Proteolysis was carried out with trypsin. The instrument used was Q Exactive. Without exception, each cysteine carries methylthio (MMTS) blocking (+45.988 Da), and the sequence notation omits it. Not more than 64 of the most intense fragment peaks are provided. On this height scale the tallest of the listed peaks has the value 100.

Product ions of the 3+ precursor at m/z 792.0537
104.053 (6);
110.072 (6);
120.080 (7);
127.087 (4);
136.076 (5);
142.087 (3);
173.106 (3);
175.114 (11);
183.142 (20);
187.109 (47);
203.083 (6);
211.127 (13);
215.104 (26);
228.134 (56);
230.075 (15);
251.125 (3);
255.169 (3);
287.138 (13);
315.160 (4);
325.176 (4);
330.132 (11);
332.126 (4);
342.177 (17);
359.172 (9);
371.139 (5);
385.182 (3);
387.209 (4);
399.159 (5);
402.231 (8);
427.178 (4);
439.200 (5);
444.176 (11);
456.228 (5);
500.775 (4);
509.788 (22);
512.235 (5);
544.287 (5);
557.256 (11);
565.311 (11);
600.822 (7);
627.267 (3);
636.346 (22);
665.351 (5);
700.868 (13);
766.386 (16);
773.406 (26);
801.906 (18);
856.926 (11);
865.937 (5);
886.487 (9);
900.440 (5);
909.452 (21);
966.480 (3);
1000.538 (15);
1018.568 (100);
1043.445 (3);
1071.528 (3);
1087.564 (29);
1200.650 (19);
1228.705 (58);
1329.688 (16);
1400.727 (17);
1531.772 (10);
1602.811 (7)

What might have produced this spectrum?
N[+0.9840]VDNLSQAMAELSNLHAYNLR
Certainty: 95%

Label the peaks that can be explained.
imm. M 104.053
imm. H 110.072
imm. Y 136.076
a2 187.109
int. AM 203.083
b2 215.104
int. NL 228.134
int. DN 230.075
int. SQA 287.138
b3 330.132
int. MAE 332.126
y6 2+ 387.209
b4 444.176
y8 2+ 500.775
y9 2+ 544.287
b5 557.256
y4 565.311
y10 2+ 600.822
b6-NH3 627.267
y5 636.346
y11 2+ 665.351
y12 2+ 700.868
y13 2+ 766.386
y6 773.406
y14 2+ 801.906
y15-H2O 2+ 856.926
y15 2+ 865.937
y7 886.487
y16-H2O 2+ 900.440
y16 2+ 909.452
y8 1000.538
y19-H2O 2+ 1071.528
y9 1087.564
y10 1200.650
y11 1329.688
y12 1400.727
y13 1531.772
y14 1602.811

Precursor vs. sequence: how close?
The mass error is +0.4 ppm, as the calculated m/z is 792.0534.